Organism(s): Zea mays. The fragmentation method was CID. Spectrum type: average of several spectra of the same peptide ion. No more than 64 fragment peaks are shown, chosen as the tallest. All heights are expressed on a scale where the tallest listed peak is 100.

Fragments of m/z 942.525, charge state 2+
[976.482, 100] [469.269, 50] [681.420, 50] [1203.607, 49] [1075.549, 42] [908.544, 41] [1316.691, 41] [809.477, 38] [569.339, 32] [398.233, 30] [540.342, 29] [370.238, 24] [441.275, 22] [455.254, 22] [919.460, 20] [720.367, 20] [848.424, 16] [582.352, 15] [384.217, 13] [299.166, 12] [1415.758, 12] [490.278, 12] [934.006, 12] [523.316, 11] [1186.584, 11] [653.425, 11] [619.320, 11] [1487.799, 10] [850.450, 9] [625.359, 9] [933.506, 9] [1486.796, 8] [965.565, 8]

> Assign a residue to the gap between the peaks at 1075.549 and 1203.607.
The distance between the peaks is 128.058, which fits the residue mass of glutamine (Q), 128.059.

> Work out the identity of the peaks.
y4 (490.278) | y5 +E (619.320) | y6 +T (720.367) | y7 +Q (848.424) | y8 +A (919.460) | y9 +G (976.482) | y10 +V (1075.549) | y11 +Q (1203.607) | y12 +I (1316.691) | y13 +V (1415.758) | y14 +A (1486.796) | y17^2 +GGV (850.450) | b4 (299.166) | b5 +V (398.233) | b6 +A (469.269) | b8 +VI (681.420) | b9 +Q (809.477) | b10 +V (908.544) | b11 +G (965.565) | y11-17 (1186.584) | a5 (370.238) | a6 (441.275) | a8 (653.425) | parent-18^2 (933.506) | parent-17^2 (934.006) | y14 isotope (1487.799)

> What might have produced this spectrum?
LAGGVAVIQVGAQTETELK (99%)